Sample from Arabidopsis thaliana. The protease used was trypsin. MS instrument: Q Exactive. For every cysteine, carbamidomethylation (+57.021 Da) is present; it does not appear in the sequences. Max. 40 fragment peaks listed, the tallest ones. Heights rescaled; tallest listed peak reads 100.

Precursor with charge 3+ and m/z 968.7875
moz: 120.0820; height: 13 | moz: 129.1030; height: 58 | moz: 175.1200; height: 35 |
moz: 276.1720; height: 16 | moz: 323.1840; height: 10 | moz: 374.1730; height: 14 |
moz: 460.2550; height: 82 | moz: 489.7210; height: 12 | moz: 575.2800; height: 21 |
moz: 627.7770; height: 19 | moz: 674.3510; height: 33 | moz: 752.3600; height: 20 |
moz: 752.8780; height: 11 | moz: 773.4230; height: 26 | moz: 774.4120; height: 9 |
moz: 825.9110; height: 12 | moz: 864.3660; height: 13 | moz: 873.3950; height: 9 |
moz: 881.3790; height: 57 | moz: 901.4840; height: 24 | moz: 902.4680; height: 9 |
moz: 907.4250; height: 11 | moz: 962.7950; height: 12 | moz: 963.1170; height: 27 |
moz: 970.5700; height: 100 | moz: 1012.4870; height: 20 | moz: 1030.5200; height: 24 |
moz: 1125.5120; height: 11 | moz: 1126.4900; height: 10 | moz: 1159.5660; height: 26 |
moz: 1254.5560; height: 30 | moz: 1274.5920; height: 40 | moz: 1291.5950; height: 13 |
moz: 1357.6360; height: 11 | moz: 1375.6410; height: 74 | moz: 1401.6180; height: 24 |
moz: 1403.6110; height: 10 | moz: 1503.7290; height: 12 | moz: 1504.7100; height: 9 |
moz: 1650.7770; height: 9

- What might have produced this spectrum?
  KGHGENEEPFEFKTDEEQVVDGLDR, 0.99

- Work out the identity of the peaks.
  175.1200,y1 +R
460.2550,y4 +GLD
575.2800,y5 +D
674.3510,y6 +V
773.4230,y7 +V
901.4840,y8 +Q
1030.5200,y9 +E
1159.5660,y10 +E
1274.5920,y11 +D
1375.6410,y12 +T
1503.7290,y13 +K
752.3600,y13^2
825.9110,y14^2 +F
1012.4870,y17^2 +PFE
1291.5950,y22^2
323.1840,b3 +KGH
881.3790,b8
489.7210,b9^2 +P
1125.5120,b10 +F
1254.5560,b11 +E
627.7770,b11^2
1401.6180,b12 +F
873.3950,b15^2 +KTD
1357.6360,y12-18
864.3660,b8-17
962.7950,parent-18^3
963.1170,parent-17^3
276.1720,int. FK
374.1730,int. EPF
120.0820,immonium F